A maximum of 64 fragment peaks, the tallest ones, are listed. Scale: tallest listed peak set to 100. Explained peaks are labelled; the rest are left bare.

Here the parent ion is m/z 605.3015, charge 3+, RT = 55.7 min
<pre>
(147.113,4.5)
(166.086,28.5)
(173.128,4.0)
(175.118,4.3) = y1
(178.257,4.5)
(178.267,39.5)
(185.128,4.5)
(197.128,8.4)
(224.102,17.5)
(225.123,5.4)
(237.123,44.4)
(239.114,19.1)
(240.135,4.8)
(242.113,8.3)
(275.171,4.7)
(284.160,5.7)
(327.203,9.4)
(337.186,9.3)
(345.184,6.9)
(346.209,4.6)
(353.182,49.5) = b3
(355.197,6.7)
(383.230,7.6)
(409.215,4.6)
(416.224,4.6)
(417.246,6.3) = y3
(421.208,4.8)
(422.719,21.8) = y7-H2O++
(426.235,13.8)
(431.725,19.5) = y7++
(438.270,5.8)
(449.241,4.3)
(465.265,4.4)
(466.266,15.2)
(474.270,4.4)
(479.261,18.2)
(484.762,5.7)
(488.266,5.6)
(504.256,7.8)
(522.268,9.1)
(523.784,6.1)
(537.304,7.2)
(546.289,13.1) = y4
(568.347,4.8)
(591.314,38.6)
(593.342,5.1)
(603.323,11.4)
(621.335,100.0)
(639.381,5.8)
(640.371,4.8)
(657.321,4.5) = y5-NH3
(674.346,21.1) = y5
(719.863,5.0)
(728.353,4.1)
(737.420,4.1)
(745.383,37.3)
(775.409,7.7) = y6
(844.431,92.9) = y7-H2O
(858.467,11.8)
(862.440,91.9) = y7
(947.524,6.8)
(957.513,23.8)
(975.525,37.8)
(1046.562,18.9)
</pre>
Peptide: [-17.0265]-QQLENEVKSTQEEIR
Probability: 98%
Other candidates: none in contention
Chemical formula: C75H124N22O30
Calculated mass: 1812.8854 Da
Precursor error: -1.5 ppm
Matched intensity: 33%
Cleavages seen: 7 of 14
Protein match: Periplakin (PPL, A0A096NLI0)
Residues: 907-921

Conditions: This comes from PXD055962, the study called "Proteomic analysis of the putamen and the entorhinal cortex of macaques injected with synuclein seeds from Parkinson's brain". Protein digestion was performed with trypsin. The instrument in this experiment was Orbitrap Fusion Lumos; ions were fragmented by HCD.